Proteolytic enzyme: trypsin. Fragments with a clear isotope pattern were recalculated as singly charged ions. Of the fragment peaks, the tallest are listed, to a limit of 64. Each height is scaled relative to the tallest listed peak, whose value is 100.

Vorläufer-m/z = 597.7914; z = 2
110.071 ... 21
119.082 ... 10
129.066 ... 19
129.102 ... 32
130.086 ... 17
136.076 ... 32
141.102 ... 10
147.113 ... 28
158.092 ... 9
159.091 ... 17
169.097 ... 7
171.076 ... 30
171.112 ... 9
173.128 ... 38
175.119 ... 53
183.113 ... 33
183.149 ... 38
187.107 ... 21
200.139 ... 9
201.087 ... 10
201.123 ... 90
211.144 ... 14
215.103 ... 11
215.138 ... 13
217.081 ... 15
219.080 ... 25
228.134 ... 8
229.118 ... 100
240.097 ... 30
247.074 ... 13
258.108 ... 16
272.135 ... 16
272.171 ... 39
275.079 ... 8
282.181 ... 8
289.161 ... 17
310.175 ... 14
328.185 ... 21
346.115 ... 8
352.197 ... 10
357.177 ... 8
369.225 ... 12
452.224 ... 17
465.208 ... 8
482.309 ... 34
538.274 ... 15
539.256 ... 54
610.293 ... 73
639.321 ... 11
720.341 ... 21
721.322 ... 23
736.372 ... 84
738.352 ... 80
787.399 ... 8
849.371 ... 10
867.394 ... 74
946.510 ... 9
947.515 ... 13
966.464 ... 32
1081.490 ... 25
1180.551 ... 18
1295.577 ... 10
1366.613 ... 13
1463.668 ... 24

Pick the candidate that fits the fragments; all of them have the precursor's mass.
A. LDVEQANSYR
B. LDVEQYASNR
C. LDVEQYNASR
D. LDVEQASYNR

D fits best.

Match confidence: very strong
Annotated peaks:
175.119 → y1
289.161 → y2
452.224 → y3
539.256 → y4
610.293 → y5
738.352 → y6
867.394 → y7
966.464 → y8
1081.490 → y9
229.118 → b2
328.185 → b3
158.092 → y1-17
272.135 → y2-17
720.341 → y6-18
721.322 → y6-17
310.175 → b3-18
201.123 → a2
187.107 → int DV-28
215.103 → int DV
240.097 → int EQ-18
258.108 → int EQ
357.177 → int VEQ
136.076 → Y immonium